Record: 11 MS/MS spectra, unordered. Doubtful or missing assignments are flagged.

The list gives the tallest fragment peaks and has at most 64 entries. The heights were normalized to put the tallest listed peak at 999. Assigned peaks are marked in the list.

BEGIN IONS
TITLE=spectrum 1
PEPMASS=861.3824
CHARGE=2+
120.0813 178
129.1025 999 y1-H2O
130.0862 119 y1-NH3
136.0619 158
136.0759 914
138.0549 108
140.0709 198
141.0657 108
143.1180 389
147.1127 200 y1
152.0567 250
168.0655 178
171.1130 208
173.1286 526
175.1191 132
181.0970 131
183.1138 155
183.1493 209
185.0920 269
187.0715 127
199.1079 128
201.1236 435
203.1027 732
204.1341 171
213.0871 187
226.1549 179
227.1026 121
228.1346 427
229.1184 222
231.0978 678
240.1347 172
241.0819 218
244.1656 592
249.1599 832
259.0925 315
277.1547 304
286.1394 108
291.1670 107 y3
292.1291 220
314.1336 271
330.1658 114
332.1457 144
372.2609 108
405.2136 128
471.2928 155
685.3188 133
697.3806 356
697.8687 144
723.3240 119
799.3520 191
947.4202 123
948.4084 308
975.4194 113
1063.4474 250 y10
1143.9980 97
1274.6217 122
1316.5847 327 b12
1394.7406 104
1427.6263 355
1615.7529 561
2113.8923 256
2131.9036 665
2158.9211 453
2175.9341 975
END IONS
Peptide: (cam)-TAADKDRGEEDADGSK
Probability: 0.30
Competing matches: another sequence or form, probability 0.70

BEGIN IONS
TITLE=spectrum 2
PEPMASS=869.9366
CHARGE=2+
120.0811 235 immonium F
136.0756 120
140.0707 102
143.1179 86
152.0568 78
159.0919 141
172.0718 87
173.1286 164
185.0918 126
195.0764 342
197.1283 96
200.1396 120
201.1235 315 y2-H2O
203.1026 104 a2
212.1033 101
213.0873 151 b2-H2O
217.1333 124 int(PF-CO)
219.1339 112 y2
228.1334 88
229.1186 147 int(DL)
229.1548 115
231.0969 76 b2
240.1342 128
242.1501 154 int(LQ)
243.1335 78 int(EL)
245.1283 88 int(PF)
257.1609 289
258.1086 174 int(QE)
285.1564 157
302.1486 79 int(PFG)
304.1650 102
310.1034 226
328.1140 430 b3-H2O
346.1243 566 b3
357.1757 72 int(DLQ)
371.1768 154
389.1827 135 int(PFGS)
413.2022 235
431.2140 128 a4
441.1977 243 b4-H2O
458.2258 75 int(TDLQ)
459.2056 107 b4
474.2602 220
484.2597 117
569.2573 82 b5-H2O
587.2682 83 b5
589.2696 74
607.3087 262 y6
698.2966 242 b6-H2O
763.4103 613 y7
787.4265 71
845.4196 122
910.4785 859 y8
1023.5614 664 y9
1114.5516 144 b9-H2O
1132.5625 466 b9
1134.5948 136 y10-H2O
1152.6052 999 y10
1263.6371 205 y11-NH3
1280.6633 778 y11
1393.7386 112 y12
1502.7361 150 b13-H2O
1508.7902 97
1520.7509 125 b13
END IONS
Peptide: ETDLQELFRPFGSIS
Probability: 0.99
Competing matches: none found
Chemical formula: C78H119N19O26; Error: +0.7 ppm

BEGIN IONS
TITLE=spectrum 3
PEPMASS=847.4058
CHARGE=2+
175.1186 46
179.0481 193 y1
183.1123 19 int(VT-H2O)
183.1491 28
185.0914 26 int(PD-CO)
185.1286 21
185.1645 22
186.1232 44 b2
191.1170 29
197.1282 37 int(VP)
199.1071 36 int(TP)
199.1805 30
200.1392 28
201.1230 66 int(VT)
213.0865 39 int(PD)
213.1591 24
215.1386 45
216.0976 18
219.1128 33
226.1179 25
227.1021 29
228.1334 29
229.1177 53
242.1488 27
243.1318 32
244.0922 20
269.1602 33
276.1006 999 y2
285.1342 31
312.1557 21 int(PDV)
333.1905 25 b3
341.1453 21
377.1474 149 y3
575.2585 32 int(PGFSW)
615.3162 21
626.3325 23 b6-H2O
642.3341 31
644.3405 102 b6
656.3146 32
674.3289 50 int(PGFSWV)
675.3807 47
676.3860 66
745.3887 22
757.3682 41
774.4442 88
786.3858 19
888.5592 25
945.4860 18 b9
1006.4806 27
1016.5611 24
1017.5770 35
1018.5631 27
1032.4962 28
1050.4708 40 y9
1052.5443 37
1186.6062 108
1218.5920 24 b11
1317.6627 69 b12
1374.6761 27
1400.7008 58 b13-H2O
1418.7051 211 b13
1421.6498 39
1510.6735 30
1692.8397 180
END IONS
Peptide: GKFPDVPGFSWVTPC(cam)
Probability: 0.99
Competing matches: none found
Chemical formula: C80H112N18O21S; Error: +0.0 ppm

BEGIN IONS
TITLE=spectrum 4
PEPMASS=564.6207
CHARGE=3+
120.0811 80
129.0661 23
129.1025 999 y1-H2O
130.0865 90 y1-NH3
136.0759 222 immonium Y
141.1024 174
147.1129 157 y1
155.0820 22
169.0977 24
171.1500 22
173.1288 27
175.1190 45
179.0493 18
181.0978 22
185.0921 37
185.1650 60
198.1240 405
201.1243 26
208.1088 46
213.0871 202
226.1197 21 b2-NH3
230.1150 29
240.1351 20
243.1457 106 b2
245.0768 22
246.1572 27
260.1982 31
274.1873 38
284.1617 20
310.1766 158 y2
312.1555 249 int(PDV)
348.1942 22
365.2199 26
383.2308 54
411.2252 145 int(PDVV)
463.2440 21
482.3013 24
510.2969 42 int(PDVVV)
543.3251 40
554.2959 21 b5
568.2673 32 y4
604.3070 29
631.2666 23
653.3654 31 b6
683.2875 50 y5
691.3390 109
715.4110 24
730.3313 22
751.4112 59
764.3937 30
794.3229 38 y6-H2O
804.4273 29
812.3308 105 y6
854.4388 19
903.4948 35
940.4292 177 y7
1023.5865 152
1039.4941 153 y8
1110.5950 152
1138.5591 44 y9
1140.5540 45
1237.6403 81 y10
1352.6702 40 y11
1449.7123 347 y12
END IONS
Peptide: (cam)-GKPDVVVKEDEEYK
Probability: 0.70
Competing matches: another sequence or form, probability 0.30

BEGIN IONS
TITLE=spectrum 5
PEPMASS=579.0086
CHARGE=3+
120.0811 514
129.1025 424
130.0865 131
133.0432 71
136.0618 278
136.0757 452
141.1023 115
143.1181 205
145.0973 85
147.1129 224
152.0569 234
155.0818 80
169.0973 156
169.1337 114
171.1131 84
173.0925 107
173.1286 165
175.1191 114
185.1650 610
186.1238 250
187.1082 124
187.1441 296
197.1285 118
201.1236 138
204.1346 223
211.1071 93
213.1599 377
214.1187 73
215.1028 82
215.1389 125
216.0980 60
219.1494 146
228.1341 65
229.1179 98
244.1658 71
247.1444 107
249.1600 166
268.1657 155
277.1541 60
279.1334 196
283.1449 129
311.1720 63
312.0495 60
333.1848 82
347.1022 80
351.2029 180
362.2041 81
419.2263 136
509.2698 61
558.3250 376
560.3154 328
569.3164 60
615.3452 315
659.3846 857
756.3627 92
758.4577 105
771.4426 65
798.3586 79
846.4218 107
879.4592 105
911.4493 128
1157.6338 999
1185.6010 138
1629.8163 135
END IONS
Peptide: no reliable match

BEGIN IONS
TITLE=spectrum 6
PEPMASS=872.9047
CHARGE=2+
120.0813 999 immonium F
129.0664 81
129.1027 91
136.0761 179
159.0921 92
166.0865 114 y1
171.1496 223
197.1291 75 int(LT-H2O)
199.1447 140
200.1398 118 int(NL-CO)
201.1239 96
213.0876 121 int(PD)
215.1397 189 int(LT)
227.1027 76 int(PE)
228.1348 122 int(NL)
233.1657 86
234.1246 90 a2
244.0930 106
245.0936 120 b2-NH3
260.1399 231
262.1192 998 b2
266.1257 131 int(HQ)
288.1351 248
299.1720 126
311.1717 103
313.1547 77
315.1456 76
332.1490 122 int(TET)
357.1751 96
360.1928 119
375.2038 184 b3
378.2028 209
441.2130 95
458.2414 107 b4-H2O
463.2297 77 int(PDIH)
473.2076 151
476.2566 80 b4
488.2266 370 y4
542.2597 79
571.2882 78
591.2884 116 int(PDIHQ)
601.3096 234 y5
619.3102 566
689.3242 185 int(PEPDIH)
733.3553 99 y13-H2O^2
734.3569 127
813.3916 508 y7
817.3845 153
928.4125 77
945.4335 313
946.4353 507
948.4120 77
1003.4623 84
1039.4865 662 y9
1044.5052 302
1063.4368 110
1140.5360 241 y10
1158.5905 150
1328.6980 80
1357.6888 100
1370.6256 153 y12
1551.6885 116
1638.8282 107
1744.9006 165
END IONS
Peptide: FNLTETPEPDIHQGF
Probability: 0.90
Competing matches: none found
Chemical formula: C79H113N19O26; Error: -8.9 ppm

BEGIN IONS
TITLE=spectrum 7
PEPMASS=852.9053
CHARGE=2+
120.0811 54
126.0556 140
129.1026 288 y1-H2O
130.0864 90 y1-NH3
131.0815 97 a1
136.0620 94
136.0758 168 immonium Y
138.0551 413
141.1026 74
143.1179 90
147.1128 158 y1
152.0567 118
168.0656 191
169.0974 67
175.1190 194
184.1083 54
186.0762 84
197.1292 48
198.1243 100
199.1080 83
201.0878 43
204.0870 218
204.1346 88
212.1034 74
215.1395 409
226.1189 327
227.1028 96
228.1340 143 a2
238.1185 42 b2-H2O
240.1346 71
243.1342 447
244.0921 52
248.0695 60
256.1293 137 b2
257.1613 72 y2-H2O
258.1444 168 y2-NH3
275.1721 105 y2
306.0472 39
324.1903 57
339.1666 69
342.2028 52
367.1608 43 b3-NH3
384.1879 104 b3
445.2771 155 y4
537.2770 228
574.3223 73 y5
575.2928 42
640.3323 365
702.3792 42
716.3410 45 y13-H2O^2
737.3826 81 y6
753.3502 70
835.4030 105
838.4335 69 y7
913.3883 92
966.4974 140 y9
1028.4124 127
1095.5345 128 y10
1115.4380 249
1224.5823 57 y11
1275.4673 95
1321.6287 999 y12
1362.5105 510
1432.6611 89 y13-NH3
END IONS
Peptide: (cam)-TPQPEEGATYEGIQK
Probability: 0.60
Competing matches: another sequence or form, probability 0.40

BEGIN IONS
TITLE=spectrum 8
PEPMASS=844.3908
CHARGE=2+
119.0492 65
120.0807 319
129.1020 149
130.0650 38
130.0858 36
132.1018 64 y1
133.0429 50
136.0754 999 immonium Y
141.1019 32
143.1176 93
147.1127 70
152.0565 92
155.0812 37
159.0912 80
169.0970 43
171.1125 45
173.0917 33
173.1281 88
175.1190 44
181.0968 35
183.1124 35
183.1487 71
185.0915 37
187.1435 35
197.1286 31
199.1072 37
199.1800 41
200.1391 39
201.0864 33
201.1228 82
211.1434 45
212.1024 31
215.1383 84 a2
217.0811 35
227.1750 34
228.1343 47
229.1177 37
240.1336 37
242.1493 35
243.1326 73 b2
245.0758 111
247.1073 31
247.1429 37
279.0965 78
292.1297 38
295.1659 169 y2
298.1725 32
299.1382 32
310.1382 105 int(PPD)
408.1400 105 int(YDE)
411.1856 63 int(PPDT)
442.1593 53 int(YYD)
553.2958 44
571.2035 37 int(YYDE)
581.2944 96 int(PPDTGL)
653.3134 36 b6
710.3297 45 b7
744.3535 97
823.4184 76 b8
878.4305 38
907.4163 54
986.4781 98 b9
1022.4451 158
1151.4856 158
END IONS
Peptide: IEPPDTGLYYDEYL
Probability: 0.90
Competing matches: none found
Chemical formula: C79H110N14O27; Error: +0.3 ppm

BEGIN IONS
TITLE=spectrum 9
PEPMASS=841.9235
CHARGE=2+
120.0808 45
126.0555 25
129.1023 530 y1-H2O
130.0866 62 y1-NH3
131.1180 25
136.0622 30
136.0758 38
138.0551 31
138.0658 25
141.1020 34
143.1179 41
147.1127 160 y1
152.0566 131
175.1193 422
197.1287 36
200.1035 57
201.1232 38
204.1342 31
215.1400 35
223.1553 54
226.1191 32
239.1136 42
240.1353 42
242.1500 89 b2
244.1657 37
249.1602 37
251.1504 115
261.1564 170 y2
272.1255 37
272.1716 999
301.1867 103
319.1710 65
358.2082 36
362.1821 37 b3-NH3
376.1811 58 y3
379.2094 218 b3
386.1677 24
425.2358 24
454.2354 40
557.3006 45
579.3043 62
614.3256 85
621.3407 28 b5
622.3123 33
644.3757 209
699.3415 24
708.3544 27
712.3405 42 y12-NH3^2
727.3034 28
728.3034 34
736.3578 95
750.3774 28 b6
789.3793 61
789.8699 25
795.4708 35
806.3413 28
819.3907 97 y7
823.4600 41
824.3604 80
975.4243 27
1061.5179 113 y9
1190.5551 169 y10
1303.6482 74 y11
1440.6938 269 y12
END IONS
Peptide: LQHLEELGEEKDNK at M+1
Probability: 0.99
Competing matches: none found
Chemical formula: C71H116N20O27

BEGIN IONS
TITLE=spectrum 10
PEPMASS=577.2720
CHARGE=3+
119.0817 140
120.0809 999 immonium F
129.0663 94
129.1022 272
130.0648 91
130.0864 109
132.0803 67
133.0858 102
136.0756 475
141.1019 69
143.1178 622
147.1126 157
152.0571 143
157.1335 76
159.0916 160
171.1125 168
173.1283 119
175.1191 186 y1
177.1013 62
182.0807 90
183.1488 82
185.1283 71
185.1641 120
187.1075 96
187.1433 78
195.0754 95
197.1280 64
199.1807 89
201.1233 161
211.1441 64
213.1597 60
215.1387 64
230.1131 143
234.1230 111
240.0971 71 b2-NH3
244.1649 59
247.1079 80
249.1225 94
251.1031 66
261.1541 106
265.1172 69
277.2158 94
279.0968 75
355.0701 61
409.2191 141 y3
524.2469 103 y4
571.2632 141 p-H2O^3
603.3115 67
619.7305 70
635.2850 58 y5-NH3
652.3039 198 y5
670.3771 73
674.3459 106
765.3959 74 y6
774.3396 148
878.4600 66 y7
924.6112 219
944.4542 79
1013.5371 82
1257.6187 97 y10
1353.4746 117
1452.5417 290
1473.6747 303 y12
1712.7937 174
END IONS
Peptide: QQSEEDLLLQDFSR plus a sodium ion in place of a proton (+21.982 Da), site not determined
Probability: 0.90
Competing matches: none found

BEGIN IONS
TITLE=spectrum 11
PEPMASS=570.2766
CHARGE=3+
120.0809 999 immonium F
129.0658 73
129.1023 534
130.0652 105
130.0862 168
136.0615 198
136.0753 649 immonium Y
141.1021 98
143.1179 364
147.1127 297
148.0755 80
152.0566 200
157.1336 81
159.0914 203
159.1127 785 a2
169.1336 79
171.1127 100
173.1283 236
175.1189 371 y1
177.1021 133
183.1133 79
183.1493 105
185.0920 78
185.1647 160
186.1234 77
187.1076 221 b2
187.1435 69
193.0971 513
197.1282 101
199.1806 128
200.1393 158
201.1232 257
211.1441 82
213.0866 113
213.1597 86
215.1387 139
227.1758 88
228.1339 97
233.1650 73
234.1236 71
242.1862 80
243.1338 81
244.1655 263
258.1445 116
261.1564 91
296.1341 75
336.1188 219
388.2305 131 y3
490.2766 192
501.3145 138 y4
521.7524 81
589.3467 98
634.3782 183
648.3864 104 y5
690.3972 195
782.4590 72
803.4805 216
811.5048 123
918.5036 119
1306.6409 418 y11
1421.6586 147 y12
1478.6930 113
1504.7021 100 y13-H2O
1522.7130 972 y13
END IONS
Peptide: SVTDGVYETSFLVNR with a sodium ion in place of a proton (+21.982 Da); the site is not settled
Probability: 0.90
Competing matches: none found

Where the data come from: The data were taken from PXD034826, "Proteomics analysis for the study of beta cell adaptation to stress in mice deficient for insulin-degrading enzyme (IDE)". The origin of the sample is Mus musculus. Islets (~100 per mouse) lysed in RIPA, ethanol-precipitated, reduced/alkylated (TCEP/CAA), trypsin digested; nanoLC on 50 cm C18 column, 180 min gradient, Q Exactive Plus, top-10 data-dependent HCD, triplicate injections. Protease for the digest: trypsin. Fragments with a clear isotope pattern were recalculated as singly charged ions.